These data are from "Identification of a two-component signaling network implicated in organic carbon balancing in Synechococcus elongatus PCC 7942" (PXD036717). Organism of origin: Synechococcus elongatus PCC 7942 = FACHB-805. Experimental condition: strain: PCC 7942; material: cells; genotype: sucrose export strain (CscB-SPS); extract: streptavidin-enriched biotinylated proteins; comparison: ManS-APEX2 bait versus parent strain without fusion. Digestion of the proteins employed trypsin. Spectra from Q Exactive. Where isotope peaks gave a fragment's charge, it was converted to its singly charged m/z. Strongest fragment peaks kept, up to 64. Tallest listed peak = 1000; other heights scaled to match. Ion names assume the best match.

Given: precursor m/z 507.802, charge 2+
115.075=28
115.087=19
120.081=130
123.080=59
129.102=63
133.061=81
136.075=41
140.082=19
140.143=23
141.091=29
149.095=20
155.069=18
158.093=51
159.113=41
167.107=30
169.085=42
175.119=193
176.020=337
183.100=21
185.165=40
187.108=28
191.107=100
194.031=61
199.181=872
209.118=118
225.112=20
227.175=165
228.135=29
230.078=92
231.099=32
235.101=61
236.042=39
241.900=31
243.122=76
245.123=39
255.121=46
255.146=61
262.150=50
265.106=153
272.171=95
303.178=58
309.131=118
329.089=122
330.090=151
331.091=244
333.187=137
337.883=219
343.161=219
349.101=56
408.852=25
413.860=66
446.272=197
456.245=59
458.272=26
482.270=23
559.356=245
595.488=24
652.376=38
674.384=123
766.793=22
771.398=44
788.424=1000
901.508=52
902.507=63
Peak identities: [(175.12, "y(1)"), (262.15, "y(2)"), (333.19, "y(3)"), (446.27, "y(4)"), (559.36, "y(5)"), (674.38, "y(6)"), (788.42, "y(7)"), (901.51, "y(8)"), (227.18, "b(2)"), (456.25, "b(4)"), (158.09, "y(1)-NH3"), (245.12, "y(2)-NH3"), (771.40, "y(7)-NH3"), (199.18, "a(2)"), (228.14, "internal IN"), (230.08, "internal ND"), (343.16, "internal IND")]
Proposed peptide: IINDLIASR (very strong)
Share of listed intensity explained: 53%; Backbone bonds with an ion: 8 of 8; Neutral mass: 1013.589 Da